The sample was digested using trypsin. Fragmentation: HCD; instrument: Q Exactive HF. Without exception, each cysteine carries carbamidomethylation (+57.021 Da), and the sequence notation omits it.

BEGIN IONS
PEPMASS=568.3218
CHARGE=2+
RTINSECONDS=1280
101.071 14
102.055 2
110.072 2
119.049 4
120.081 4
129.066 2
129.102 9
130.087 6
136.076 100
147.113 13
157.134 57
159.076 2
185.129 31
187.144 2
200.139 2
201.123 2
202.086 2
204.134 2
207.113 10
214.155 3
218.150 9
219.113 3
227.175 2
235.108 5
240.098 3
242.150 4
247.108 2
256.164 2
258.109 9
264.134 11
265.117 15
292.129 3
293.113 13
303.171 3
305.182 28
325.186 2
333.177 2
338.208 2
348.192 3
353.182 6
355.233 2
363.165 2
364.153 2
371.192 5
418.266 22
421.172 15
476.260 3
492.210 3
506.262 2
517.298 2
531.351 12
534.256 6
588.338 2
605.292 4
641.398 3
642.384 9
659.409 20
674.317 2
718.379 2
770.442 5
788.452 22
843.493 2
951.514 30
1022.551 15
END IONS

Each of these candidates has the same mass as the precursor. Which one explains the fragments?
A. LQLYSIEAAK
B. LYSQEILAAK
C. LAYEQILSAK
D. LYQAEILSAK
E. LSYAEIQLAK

Select C (LAYEQILSAK). Ion types: b and y; matched: 5 for A, 3 for B, 14 for C, 9 for D and 4 for E.

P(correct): 0.99
Interpreted peaks:
| m/z | ion |
|---|---|
| 136.08 | immonium Y |
| 157.13 | a2 |
| 185.13 | b2 |
| 951.51 | y8 |
| 305.18 | y3 |
| 788.45 | y7 |
| 418.27 | y4 |
| 659.41 | y6 |
| 1022.55 | y9 |
| 421.17 | internal YEQ |
| 265.12 | internal YE-CO |
| 101.07 | immonium Q |
| 147.11 | y1 |
| 293.11 | internal YE |
| 531.35 | y5 |
| 207.11 | internal AY-CO |
| 642.38 | y6-NH3 |
| 258.11 | internal EQ |
| 129.10 | y1-H2O |
| 218.15 | y2 |
| 130.09 | y1-NH3 |
| 534.26 | internal YEQI |
| 353.18 | internal EQI-H2O |
| 770.44 | y7-H2O |
| 235.11 | internal AY |
| 371.19 | internal EQI |
| 242.15 | internal QI |
| 605.29 | b5 |
| 240.10 | internal EQ-H2O |
| 348.19 | b3 |
| 214.16 | internal QI-CO |
| 492.21 | internal AYEQ |
| 641.40 | y6-H2O |
| 476.26 | y8++ |
| 102.06 | immonium E |
| 227.18 | internal IL |
| 159.08 | internal SA |
| 200.14 | y2-H2O |
| 201.12 | y2-NH3 |
| 364.15 | internal AYE |
| 355.23 | internal QIL |
| 718.38 | b6 |